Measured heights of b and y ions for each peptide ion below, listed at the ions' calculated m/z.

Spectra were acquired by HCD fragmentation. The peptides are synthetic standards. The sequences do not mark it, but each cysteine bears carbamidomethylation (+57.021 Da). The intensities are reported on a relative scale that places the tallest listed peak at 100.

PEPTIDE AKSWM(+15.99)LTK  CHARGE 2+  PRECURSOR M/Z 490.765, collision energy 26
147.113	8	y1
200.139	30	b2
248.160	5	y2
287.171	4	b3
361.245	4	y3
455.247	19	y7^2
473.251	4	b4
508.280	5	y4
620.286	1	b5
694.359	12	y5
733.370	3	b6
781.391	100	y6
834.418	4	b7

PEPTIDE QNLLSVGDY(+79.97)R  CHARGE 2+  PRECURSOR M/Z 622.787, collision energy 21
175.119	2	y1
243.109	17	b2
356.193	26	b3
418.149	19	y2
445.194	4	y7^2
469.277	18	b4
501.736	4	y8^2
533.176	5	y3
556.309	4	b5
590.197	73	y4
655.377	4	b6
689.265	31	y5
776.297	100	y6
827.426	5	b8
889.382	37	y7
1002.466	17	y8
1116.509	2	y9

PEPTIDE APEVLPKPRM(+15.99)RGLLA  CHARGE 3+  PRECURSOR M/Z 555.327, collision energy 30
169.097	27	b2
298.140	18	b3
397.208	12	b4
577.845	79	y10^2
634.387	52	y11^2
683.921	76	y12^2
748.443	100	y13^2
796.969	18	y14^2